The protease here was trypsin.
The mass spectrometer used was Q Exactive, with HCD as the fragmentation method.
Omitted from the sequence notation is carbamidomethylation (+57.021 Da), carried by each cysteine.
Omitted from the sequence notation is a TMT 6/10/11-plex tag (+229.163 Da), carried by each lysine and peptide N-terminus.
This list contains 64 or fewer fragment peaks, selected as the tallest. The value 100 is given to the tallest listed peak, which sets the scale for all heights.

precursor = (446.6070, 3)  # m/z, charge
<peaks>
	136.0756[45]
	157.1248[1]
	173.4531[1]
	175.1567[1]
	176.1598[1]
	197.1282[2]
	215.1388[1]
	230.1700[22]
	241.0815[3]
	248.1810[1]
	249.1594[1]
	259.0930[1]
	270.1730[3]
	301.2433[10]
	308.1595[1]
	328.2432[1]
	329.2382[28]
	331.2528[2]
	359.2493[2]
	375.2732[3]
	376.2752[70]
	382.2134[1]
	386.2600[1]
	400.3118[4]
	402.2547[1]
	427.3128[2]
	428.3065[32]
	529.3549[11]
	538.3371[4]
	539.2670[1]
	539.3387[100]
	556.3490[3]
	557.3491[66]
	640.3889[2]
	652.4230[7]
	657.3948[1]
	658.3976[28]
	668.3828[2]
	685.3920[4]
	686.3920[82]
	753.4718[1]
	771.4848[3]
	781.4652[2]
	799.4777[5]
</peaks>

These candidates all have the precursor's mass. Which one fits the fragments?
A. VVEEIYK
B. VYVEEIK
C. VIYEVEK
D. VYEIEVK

A, VVEEIYK. Totals of matched b and y ions: 10 for A, 2 for B, 2 for C and 2 for D.

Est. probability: 0.98
Peaks accounted for: 136.0756 immonium Y | 230.1700 cleaved tag | 241.0815 int(EE-H2O) | 259.0930 int(EE) | 270.1730 y2 2+ | 301.2433 a1 | 329.2382 b1 | 359.2493 y1-NH3 | 376.2752 y1 | 400.3118 a2 | 428.3065 b2 | 529.3549 a3 | 539.3387 y2 | 557.3491 b3 | 652.4230 y3 | 658.3976 a4 | 668.3828 b4-H2O | 686.3920 b4 | 771.4848 a5 | 781.4652 y4 | 799.4777 b5